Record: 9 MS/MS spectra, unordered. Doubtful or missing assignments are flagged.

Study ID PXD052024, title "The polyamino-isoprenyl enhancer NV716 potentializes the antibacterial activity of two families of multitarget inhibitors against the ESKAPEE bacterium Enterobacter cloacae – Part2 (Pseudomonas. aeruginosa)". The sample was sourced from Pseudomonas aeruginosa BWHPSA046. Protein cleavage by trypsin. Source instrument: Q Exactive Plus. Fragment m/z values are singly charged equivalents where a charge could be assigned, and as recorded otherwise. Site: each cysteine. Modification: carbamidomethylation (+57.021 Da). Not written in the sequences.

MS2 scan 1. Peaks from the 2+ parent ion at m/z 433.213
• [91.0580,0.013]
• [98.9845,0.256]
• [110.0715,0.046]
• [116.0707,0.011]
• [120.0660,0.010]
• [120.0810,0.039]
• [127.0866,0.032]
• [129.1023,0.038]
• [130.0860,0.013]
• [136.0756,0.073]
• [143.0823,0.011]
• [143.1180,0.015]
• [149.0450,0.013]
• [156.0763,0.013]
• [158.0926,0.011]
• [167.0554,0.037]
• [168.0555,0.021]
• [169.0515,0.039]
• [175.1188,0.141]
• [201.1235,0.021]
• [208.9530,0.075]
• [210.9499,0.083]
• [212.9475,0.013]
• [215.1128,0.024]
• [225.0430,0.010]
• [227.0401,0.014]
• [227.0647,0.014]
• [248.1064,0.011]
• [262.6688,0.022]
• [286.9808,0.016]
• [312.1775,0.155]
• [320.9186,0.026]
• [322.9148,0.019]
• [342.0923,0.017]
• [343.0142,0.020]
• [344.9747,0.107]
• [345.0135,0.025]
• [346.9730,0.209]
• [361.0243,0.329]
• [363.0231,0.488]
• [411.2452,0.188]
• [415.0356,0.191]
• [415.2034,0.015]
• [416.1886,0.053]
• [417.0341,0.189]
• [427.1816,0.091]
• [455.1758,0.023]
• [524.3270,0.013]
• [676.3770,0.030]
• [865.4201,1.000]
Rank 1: (pyro)-QDDIVHR, probability 90%
Explained peaks: 110.07 -> imm(H) | 158.09 -> y1-NH3 | 175.12 -> y1 | 227.06 -> b2 | 262.67 -> y4(2+) | 312.18 -> y2 | 342.09 -> b3 | 411.25 -> y3 | 427.18 -> a4 | 455.18 -> b4 | 524.33 -> y4 | 865.42 -> parent

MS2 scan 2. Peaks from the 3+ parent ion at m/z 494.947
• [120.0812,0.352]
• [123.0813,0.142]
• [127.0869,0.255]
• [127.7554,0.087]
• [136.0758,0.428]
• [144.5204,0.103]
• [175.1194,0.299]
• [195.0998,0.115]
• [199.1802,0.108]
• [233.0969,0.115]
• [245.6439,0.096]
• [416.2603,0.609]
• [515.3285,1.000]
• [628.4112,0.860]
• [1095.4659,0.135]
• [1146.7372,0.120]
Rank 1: QQLQDELLVLQR, probability 90%
Explained peaks: 175.12 -> y1 | 416.26 -> y3 | 515.33 -> y4 | 628.41 -> y5

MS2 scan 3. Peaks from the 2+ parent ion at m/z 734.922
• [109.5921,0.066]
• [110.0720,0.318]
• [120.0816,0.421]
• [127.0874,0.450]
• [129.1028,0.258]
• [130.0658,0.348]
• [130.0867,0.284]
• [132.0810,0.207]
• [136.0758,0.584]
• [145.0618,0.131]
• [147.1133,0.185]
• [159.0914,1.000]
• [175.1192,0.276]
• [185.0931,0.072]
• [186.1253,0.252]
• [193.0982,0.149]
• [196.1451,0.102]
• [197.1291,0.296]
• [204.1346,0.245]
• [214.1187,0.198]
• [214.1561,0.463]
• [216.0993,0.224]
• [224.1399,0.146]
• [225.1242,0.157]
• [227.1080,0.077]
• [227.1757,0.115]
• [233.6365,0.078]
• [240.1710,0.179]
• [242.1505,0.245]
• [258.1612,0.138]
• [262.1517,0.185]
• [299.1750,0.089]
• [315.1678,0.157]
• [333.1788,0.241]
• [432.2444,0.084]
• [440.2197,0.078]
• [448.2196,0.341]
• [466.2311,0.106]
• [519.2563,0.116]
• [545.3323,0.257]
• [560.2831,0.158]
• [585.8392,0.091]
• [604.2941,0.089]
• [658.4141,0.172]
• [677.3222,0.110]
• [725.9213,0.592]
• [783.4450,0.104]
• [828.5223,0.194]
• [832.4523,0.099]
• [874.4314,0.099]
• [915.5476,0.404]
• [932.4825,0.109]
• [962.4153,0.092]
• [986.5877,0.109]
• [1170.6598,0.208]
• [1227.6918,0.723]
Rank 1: QLGPSASAVILVEGK, probability 99%
Explained peaks: 129.10 -> y1-H2O | 130.09 -> y1-NH3 | 147.11 -> y1 | 185.09 -> int(PS) | 186.13 -> y2-H2O | 204.13 -> y2 | 214.16 -> a2 | 224.14 -> b2-H2O | 225.12 -> b2-NH3 | 227.18 -> int(IL) | 242.15 -> b2 | 299.18 -> b3 | 315.17 -> y3-H2O | 333.18 -> y3 | 432.24 -> y4 | 466.23 -> b5-NH3 | 545.33 -> y5 | 585.84 -> y12(2+) | 658.41 -> y6 | 725.92 -> parent-H2O(2+) | 828.52 -> y8 | 915.55 -> y9 | 986.59 -> y10 | 1170.66 -> y12 | 1227.69 -> y13

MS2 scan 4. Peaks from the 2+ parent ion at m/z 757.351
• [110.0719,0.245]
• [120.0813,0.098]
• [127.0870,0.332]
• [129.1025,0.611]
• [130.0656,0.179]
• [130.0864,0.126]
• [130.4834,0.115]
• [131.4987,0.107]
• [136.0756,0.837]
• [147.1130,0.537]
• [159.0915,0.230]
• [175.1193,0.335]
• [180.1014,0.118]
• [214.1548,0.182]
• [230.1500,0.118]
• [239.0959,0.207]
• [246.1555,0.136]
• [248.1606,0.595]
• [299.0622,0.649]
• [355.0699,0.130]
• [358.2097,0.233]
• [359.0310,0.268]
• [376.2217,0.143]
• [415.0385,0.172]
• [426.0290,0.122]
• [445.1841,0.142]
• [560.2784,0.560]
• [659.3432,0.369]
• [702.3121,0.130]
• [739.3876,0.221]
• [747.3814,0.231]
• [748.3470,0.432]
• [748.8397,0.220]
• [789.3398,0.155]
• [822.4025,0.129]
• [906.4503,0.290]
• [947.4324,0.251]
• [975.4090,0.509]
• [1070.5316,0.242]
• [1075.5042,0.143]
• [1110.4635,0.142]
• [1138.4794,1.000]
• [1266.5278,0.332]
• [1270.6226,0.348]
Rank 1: M(ox)SK(ac)RPDSDYAGTK, probability 55%; alternatively (ac)-M(ox)SKRPDSDYAGTK, probability 35%
The doubt is over which residue is modified.
Explained peaks, taking the likeliest candidate: 129.10 -> y1-H2O | 130.09 -> y1-NH3 | 136.08 -> imm(Y) | 147.11 -> y1 | 230.15 -> y2-H2O | 248.16 -> y2 | 358.21 -> y4-H2O | 376.22 -> y4 | 748.35 -> parent-H2O(2+) | 748.84 -> parent-NH3(2+) | 975.41 -> b8 | 1138.48 -> b9 | 1266.53 -> b11

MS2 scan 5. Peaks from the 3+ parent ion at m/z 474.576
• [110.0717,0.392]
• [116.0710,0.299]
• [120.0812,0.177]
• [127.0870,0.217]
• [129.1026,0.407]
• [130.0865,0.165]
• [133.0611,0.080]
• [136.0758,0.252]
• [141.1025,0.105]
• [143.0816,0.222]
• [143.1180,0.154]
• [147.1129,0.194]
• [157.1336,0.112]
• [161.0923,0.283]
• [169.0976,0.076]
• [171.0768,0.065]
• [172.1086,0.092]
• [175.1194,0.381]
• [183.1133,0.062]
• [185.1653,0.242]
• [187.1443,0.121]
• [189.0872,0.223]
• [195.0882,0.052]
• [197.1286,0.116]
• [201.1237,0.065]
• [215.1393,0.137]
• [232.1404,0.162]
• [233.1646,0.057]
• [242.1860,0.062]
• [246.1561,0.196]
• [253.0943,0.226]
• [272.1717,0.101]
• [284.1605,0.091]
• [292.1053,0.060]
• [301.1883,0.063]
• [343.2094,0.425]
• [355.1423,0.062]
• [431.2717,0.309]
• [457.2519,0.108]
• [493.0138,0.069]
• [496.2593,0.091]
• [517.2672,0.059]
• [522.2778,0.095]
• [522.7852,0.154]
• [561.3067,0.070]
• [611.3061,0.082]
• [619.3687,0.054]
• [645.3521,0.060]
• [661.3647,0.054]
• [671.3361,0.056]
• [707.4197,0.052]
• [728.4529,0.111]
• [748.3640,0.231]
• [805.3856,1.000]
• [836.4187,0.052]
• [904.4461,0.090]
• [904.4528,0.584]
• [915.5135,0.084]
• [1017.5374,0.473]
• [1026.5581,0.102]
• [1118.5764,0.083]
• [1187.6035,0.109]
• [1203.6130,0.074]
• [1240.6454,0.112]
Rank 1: not identified

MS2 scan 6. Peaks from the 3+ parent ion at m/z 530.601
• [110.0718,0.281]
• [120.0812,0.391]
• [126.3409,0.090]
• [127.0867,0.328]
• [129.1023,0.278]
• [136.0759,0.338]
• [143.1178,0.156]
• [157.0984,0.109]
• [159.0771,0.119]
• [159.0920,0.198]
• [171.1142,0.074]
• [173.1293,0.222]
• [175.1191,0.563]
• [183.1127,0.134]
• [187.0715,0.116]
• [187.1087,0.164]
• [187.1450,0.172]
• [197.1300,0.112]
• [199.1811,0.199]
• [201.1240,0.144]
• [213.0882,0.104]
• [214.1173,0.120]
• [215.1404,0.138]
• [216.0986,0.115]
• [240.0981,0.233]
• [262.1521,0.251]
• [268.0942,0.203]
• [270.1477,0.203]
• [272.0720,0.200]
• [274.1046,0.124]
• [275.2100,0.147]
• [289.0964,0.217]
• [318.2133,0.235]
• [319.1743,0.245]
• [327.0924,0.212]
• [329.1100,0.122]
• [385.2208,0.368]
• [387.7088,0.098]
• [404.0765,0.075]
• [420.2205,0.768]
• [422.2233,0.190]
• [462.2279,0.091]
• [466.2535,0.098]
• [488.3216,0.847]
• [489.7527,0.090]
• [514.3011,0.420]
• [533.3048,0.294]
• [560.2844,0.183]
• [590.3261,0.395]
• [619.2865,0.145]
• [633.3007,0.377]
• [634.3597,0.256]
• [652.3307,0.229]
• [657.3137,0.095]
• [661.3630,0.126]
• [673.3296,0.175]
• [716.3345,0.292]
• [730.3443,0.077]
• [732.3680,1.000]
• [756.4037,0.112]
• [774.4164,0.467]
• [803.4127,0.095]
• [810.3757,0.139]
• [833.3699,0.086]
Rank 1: unknown

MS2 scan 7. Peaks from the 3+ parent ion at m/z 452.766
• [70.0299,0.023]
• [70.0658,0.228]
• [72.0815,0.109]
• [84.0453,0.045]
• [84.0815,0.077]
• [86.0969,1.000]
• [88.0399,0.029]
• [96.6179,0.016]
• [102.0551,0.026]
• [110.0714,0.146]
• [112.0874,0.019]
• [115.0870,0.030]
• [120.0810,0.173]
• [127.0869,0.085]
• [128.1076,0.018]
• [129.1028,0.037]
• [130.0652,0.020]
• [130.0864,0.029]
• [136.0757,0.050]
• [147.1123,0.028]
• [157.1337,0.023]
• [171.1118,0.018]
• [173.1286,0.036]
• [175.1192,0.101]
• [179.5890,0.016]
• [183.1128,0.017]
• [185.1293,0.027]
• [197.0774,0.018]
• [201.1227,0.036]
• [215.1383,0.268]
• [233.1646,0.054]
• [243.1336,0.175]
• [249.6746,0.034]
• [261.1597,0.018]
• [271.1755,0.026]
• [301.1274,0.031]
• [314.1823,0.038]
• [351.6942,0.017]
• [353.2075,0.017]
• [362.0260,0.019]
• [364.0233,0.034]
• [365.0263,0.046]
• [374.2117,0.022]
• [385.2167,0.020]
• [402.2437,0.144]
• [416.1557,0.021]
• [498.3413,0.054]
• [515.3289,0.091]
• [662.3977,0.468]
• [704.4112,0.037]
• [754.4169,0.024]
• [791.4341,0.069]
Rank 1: unassigned

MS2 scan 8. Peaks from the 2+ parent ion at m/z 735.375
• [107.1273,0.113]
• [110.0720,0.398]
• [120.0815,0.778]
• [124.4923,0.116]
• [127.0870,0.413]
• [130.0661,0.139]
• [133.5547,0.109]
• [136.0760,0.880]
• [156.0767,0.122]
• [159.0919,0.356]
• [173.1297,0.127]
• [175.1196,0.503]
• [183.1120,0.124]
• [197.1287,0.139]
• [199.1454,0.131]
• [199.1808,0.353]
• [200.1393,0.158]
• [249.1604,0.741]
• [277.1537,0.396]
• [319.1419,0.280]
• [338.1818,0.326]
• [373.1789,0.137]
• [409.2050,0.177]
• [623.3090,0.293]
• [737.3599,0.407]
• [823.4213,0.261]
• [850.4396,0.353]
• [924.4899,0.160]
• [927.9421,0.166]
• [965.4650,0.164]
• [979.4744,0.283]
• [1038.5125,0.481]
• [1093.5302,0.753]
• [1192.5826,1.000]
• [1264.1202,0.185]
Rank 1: FGNINTTVIGDYR, probability 90%
Explained peaks: 120.08 -> imm(F) | 136.08 -> imm(Y) | 175.12 -> y1 | 319.14 -> b3 | 338.18 -> y2 | 623.31 -> y5 | 823.42 -> y7 | 924.49 -> y8 | 1038.51 -> y9

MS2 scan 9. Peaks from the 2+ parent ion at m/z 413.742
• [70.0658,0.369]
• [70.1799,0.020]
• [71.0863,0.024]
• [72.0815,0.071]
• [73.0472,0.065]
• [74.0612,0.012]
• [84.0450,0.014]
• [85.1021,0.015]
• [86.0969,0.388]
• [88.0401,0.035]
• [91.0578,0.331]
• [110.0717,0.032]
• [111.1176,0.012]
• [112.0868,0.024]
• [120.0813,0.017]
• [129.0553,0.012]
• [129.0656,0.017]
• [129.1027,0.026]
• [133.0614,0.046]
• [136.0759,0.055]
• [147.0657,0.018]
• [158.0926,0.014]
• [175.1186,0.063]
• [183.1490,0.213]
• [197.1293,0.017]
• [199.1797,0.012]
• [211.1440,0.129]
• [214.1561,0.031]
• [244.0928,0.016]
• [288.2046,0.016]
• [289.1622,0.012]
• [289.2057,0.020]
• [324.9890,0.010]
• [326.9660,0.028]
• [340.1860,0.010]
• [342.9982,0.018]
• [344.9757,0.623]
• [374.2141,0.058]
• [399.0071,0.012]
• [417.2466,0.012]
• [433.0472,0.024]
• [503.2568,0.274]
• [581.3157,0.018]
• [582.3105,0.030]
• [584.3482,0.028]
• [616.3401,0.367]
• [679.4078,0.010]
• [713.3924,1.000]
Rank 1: no reliable match